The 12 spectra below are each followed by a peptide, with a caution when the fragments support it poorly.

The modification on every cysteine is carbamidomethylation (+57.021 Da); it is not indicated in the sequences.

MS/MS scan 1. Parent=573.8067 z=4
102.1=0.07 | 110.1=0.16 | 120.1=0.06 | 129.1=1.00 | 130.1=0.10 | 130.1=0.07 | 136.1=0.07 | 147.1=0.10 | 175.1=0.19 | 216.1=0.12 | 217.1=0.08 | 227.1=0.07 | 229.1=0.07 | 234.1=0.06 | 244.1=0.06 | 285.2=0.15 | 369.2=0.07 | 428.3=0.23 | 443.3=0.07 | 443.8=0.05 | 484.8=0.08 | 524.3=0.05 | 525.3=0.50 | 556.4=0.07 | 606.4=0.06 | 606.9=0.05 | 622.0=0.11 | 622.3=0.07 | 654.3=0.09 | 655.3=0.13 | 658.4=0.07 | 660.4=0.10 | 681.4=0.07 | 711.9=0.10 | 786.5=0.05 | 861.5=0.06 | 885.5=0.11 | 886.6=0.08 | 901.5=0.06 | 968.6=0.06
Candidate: no peptide assigned

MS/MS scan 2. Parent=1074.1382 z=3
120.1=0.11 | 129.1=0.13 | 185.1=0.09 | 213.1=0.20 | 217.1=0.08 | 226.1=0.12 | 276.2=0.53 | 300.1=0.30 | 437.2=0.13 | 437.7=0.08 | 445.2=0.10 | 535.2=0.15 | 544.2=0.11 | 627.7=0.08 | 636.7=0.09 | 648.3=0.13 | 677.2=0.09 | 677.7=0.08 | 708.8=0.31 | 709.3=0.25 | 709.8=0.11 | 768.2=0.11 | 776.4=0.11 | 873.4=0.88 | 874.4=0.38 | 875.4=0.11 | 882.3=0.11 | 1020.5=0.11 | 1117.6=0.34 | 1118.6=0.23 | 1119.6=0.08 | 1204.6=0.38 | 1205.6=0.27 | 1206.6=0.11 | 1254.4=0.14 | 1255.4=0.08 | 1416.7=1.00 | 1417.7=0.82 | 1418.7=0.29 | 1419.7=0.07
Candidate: no reliable match

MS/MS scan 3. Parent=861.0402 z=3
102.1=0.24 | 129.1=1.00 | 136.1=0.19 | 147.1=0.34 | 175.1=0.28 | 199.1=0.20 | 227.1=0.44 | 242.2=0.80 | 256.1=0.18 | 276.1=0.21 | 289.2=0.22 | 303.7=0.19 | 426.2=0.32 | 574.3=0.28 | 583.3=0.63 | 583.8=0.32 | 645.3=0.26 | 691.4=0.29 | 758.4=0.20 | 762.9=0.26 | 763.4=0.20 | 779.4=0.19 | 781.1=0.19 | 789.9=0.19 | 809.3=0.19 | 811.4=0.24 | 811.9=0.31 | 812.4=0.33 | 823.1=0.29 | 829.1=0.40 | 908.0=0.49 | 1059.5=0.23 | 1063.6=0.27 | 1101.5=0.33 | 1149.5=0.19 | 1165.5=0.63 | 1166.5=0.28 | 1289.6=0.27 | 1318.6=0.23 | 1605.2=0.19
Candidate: RS[Phospho]MRRPVPEQS[Phospho]GT[Phospho]PAAHPPNR, probability 0.99
Formula: C97H164N37O38P3S
Calculated monoisotopic mass: 2580.0972 Da
Annotation: 175.1 (y1); 289.2 (y2); 242.2 (y4++); 691.4 (y6); 908.0 (y16++); 809.3 (y20+++); 583.8 (y11-H3PO4++); 129.1 (a1)

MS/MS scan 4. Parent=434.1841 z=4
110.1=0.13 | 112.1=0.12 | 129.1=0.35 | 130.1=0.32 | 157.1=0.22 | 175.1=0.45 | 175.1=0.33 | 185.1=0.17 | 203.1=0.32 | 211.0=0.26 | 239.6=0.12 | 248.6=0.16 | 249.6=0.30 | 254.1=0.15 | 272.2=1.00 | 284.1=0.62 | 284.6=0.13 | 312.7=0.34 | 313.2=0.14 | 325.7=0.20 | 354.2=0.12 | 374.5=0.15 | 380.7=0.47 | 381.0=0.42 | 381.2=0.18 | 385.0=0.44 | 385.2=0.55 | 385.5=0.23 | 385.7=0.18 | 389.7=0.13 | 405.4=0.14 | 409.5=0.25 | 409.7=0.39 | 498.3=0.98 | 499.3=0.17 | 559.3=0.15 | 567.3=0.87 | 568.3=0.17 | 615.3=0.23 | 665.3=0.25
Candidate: unknown

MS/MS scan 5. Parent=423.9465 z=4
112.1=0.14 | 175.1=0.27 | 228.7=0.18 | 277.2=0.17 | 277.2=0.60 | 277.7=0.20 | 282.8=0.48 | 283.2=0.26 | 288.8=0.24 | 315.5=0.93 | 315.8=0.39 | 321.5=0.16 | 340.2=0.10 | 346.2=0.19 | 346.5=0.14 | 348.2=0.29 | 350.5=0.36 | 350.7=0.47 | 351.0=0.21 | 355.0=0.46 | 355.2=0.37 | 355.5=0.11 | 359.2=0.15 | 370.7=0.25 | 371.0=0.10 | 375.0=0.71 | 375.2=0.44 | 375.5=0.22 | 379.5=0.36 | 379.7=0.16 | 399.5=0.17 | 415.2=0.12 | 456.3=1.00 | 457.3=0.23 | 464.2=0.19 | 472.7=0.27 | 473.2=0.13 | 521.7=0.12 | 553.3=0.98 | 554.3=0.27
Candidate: no reliable match

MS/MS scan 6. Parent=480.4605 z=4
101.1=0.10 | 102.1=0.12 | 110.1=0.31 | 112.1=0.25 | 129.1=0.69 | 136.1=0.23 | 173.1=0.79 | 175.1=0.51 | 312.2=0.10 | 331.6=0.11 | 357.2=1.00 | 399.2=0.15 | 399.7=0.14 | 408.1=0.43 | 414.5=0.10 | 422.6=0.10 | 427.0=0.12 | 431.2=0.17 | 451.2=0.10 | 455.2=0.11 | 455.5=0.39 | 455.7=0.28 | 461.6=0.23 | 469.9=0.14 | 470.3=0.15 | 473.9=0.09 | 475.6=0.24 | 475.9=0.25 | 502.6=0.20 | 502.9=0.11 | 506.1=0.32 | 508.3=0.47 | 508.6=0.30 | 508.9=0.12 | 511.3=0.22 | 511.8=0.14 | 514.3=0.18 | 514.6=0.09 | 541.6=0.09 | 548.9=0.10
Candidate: no peptide assigned

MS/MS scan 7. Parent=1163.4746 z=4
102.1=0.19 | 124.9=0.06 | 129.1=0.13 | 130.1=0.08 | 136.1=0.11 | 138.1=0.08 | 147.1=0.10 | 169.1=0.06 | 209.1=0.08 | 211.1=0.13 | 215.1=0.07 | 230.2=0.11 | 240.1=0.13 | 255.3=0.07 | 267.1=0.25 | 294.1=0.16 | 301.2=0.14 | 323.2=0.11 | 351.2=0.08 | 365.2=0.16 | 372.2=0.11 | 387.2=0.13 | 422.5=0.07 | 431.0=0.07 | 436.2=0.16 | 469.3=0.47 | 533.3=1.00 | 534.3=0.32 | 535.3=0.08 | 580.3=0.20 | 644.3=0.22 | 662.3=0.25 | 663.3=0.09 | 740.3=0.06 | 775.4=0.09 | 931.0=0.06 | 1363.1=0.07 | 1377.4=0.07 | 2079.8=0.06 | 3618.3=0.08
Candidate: unassigned

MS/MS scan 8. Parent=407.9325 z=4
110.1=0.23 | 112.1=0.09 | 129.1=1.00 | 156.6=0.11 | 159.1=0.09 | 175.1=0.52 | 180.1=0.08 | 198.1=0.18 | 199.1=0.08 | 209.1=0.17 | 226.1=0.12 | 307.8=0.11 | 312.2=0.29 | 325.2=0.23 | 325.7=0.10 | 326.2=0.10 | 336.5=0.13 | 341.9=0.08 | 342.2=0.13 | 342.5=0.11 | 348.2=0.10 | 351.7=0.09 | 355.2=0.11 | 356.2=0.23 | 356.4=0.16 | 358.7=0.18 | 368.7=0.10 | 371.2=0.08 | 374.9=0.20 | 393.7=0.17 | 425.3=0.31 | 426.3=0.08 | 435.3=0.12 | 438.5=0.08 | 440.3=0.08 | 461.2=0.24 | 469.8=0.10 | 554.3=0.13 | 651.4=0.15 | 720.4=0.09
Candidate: no peptide assigned

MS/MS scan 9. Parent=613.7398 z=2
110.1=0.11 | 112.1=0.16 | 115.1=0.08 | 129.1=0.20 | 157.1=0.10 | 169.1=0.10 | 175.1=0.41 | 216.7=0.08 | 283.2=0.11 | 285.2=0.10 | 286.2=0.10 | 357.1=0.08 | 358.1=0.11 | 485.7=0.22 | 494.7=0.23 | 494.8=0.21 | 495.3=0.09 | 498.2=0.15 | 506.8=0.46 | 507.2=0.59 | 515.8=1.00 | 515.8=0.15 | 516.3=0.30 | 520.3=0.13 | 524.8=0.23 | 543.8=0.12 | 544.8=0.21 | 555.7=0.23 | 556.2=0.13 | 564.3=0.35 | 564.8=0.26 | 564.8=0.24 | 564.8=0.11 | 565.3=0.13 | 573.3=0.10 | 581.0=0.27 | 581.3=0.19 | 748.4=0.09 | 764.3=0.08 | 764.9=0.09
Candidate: unidentified

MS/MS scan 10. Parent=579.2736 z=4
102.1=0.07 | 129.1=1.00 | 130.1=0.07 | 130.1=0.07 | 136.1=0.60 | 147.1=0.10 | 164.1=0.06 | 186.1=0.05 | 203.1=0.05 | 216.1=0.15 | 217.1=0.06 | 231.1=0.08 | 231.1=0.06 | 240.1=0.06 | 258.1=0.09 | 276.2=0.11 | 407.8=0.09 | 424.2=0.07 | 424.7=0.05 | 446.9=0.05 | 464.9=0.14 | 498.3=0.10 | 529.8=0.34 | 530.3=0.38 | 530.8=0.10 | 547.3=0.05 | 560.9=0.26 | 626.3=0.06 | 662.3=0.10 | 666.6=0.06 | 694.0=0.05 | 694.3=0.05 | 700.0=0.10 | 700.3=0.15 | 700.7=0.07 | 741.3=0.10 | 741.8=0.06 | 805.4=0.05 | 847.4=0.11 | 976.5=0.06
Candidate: no reliable match

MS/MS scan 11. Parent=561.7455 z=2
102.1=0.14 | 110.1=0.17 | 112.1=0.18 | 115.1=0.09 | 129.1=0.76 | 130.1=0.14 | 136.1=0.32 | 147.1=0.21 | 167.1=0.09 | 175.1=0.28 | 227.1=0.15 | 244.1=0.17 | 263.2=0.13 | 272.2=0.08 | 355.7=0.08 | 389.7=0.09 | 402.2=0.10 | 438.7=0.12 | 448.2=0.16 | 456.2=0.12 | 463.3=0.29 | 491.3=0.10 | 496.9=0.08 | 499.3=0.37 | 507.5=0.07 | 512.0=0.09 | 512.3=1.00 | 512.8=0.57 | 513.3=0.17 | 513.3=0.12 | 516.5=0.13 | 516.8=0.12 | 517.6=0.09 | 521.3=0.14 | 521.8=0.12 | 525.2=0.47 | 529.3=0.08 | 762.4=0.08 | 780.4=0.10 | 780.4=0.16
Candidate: EKT[Phospho]S[Phospho]LGSLK, probability 0.40 / KLCNS[Phospho]TYR as its M+1 isotope, probability 0.05 / EKT[Phospho]SLGS[Phospho]LK, probability 0.05
Annotation (first sequence): 147.1 (y1); 129.1 (y1-H2O); 448.2 (y8-H3PO4++); 102.1 (a1); 512.3 (parent-H3PO4++)

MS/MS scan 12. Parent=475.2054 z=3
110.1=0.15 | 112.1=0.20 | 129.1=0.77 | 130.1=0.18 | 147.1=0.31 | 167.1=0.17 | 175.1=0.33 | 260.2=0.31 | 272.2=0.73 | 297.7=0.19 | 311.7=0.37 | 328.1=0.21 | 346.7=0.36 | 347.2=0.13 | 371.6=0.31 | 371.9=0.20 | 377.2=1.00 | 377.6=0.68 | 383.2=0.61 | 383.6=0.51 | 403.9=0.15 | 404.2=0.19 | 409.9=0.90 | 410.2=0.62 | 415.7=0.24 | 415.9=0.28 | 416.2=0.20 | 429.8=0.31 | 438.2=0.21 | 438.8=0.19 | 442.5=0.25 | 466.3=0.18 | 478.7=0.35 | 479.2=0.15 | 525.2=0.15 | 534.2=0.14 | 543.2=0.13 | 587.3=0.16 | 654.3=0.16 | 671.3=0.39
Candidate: not identified

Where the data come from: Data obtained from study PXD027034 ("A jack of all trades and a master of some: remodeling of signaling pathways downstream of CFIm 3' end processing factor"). Sampled organism(s): Homo sapiens. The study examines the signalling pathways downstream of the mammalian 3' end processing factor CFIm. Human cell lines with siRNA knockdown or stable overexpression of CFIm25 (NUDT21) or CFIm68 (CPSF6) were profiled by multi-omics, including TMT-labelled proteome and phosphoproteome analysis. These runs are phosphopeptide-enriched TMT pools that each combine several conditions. Analysis was carried out on Q Exactive HF. Expect fragment mass errors of up to 0.5 m/z.